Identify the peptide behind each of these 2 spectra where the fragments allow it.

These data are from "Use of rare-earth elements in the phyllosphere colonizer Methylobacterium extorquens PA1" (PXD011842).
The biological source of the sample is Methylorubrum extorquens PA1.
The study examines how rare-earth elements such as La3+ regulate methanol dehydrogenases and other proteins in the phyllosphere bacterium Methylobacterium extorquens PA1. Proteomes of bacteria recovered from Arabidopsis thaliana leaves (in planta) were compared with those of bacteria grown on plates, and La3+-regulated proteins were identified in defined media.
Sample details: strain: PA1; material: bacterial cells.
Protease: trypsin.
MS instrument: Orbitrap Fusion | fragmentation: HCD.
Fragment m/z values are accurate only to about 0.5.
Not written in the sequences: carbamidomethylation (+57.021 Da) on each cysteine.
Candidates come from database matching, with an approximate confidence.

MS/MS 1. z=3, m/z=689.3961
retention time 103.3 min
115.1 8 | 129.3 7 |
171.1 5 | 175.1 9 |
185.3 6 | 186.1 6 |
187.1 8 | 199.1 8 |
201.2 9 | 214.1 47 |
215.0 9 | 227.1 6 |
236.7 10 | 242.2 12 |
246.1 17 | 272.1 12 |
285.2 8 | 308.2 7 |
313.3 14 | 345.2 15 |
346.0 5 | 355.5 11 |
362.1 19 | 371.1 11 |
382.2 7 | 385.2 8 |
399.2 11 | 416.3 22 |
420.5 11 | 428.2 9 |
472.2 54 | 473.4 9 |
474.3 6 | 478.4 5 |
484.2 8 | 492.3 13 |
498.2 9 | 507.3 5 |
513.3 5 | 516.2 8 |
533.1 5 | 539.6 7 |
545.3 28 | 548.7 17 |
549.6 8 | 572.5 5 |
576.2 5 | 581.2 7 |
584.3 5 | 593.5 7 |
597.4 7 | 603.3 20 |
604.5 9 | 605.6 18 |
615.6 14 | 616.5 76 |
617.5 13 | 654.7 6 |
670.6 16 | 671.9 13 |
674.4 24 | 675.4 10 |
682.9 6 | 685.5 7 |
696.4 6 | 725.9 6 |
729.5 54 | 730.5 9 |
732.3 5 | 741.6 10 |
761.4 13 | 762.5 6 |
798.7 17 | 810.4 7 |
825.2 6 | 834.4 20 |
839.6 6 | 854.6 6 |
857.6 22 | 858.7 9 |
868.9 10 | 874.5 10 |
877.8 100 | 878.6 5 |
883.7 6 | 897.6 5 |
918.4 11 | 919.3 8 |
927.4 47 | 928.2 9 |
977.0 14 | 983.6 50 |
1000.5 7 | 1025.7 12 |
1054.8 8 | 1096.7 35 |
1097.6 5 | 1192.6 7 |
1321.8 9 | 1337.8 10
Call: (carb)-AVVSANRLELLQIAEAVAR, probability 80%
Assignments: 115.1 [b1] | 175.1 [y1] | 214.1 [b2] | 246.1 [y2] | 285.2 [a3] | 313.3 [b3] | 345.2 [y3] | 382.2 [b4-18] | 416.3 [y4] | 492.3 [b9^2] | 545.3 [y5] | 605.6 [b11^2] | 616.5 [y6] | 617.5 [y6+i] | 725.9 [b13^2] | 729.5 [y7] | 730.5 [y7+i] | 741.6 [y13^2] | 761.4 [b14^2] | 798.7 [y14^2] | 825.2 [y15-18^2] | 834.4 [y15^2] | 839.6 [y8-18] | 854.6 [b8] | 857.6 [y8] | 858.7 [y8+i] | 877.8 [y16^2] | 927.4 [y17^2] | 977.0 [y18^2] | 983.6 [b9] | 1096.7 [b10] | 1097.6 [b10+i] | 1337.8 [b12]

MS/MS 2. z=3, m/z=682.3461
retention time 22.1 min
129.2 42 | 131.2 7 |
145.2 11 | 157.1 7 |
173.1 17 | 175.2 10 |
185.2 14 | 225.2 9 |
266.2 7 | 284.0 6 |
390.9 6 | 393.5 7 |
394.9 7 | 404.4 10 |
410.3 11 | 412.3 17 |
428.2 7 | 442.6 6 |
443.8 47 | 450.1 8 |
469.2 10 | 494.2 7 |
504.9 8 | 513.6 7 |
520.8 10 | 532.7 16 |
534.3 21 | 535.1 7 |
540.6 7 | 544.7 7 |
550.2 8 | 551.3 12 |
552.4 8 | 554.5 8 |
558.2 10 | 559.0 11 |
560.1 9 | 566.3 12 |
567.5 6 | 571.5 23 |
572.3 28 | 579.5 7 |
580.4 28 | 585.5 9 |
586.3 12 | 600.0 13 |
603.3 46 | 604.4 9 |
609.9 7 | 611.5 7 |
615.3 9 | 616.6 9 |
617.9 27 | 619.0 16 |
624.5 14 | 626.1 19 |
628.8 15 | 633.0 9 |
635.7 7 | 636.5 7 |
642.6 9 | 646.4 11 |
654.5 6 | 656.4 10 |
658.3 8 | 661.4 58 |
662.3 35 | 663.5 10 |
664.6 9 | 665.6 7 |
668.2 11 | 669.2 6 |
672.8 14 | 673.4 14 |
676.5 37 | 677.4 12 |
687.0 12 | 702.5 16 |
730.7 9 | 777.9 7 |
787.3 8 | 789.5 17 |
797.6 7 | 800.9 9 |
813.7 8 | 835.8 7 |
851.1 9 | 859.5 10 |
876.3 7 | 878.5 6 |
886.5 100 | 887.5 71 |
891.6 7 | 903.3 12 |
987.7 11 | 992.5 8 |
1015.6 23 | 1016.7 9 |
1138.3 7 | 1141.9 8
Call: (carb)-ETAKEQTAKEPSVAQSAAR, probability 45%; else ETAKEQTAK(carb)EPSVAQSAAR, probability 15%
Localization is not certain.
Assignments, taking the likeliest candidate: 145.2 [a1] | 157.1 [y1-18] | 173.1 [b1] | 175.2 [y1] | 404.4 [y4] | 443.8 [y9^2] | 572.3 [y11^2] | 580.4 [b10^2] | 603.3 [y6] | 604.4 [y6+i] | 628.8 [b11^2] | 658.3 [y13^2] | 676.5 [prec-18^3] | 702.5 [y7] | 777.9 [y15-18^2] | 789.5 [y8] | 851.1 [y16^2] | 886.5 [y9 or y17^2] | 891.6 [b17-18^2] | 1015.6 [y10] | 1016.7 [y10+i]